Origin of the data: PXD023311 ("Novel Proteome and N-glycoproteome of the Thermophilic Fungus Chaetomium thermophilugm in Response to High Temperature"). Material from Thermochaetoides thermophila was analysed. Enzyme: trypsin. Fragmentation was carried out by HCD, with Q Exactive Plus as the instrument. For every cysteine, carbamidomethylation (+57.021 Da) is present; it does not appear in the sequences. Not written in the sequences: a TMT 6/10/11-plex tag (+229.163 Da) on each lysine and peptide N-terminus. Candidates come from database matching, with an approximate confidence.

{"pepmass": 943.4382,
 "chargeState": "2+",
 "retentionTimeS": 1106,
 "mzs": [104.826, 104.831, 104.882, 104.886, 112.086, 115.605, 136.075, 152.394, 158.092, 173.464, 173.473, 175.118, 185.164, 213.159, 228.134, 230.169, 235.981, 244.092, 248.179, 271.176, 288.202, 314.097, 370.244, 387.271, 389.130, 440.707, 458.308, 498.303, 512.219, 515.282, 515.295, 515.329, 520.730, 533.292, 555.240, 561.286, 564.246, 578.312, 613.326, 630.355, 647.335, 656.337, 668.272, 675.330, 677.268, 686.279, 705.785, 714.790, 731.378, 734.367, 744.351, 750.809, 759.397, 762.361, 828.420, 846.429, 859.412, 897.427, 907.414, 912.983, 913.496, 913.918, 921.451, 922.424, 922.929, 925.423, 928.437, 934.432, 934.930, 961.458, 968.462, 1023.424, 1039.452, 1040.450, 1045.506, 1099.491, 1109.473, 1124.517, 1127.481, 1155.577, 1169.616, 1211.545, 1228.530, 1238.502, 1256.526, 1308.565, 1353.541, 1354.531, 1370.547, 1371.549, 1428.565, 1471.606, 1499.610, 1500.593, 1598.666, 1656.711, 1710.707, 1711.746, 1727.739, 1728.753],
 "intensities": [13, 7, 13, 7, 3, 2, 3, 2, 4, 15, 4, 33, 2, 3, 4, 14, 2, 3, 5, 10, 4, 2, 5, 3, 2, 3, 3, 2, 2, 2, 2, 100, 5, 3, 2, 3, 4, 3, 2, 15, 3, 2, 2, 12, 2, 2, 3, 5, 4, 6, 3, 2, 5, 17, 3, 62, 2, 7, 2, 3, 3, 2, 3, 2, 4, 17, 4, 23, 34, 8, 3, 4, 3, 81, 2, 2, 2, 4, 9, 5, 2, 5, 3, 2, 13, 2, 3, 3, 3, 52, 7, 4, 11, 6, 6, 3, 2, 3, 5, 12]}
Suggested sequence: QGYN[-17.0265]SYDSEDGAVLR
How sure: 0.70
Alternative assignments: Q[-17.0265]GYNSYDSEDGAVLR [0.15]
Protein's organism: Chaetomium thermophilum
Ions assigned for the first candidate:
y1: 175.118
y2: 288.202
y3: 387.271
y4: 458.308
y5: 515.329
y6: 630.355
y7: 759.397
y8: 846.429
y9: 961.458
y10: 1124.517
y11: 1211.545
y12: 1308.565
b3: 578.312
b4: 675.330
b5: 762.361
b6: 925.423
b7: 1040.450
b8: 1127.481
b9: 1256.526
b10: 1371.549
b11: 1428.565
b12: 1499.610
b13: 1598.666
b14: 1711.746
y1-NH3: 158.092
y2-NH3: 271.176
y3-NH3: 370.244
y5-NH3: 498.303
y6-NH3: 613.326
y8-H2O: 828.420
b3-NH3: 561.286
b5-H2O: 744.351
b6-H2O: 907.414
b7-NH3: 1023.424
b8-H2O: 1109.473
b9-H2O: 1238.502
b10-H2O: 1353.541
b10-NH3: 1354.531
a4: 647.335
a5: 734.367
a6: 897.427
a8: 1099.491
a9: 1228.530
a12: 1471.606
p-H2O++: 934.432
p-NH3++: 934.930
VL-CO internal: 185.164
VL internal: 213.159
GAV internal: 228.134
DGA internal: 244.092
SEDG internal: 389.130
imm R-NH3: 112.086
imm Y: 136.075
tag ion: 230.169